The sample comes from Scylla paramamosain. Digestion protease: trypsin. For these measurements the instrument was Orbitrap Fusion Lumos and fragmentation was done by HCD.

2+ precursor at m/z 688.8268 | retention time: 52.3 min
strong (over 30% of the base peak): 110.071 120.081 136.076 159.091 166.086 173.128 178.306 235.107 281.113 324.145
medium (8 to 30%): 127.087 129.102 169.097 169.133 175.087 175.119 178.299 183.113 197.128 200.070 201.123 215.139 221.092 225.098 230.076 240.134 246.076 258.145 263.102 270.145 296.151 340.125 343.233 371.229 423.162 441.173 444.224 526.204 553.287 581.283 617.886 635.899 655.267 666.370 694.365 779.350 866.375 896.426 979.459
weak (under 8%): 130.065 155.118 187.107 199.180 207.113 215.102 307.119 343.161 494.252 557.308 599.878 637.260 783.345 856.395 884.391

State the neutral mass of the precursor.
1375.639 Da [(m/z − 1.00728) × 2].

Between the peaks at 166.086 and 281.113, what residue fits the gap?
Gap of 115.027 observed, consistent with residue mass 115.027 for aspartate (D).

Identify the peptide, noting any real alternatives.
LSGLWHSDTVDF
Chance of being right: 99%
Competing matches: none close

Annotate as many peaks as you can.
166.09 is y1, 281.11 is y2, 201.12 is b2, 258.15 is b3, 371.23 is b4, 557.31 is b5, 694.37 is b6, 896.43 is b8, 263.10 is y2-H2O, 183.11 is b2-H2O, 240.13 is b3-H2O, 979.46 is b9-H2O, 173.13 is a2, 343.23 is a4, 666.37 is a6, 187.11 is internal-VD-CO, 215.10 is internal-VD, 225.10 is internal-HS, 296.15 is internal-WH-CO, 324.15 is internal-WH, 340.13 is internal-HSD, 441.17 is internal-HSDT, 444.22 is internal-SGLW, 494.25 is internal-GLWH, 526.20 is internal-WHSD, 110.07 is Imm-H, 120.08 is Imm-F, 159.09 is Imm-W

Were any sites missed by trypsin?
No site was missed.

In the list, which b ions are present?
b2, b3, b4, b5, b6 and b8.

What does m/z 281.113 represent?
Ion y2 is the peak at m/z 281.113: the last 2 residues (DF), charge 1+.